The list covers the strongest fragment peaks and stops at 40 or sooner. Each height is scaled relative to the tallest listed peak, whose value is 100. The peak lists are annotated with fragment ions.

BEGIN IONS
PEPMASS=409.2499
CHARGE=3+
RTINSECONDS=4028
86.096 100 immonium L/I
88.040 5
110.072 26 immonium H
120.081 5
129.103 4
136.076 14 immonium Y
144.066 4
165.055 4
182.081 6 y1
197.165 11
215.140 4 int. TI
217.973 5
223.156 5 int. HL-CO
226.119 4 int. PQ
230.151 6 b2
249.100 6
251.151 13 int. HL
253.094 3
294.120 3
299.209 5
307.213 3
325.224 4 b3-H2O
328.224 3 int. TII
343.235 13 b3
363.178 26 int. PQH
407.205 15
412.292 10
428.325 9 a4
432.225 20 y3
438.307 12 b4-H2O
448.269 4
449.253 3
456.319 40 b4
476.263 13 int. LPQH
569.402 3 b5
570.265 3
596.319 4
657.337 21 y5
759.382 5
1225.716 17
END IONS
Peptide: KTIILPQHLY
How sure: very strong, 99%
Runners-up: -
Mods: none
Elemental formula: C59H96N14O14
Theoretical neutral mass: 1224.7230 Da
Intensity explained: 74%
Precursor neutral mass: 1224.728 Da

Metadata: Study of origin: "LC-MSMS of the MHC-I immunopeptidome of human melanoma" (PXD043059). Sample source (organism): Homo sapiens. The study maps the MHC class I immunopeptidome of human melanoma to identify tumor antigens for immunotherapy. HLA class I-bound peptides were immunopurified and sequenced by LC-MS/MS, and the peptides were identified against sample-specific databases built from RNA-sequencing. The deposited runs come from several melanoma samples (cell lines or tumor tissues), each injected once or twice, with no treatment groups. Experimental condition: extract: MHC class I immunoprecipitated peptides. Note that the peptides were measured with no protease digestion. Instrument of acquisition: orbitrap.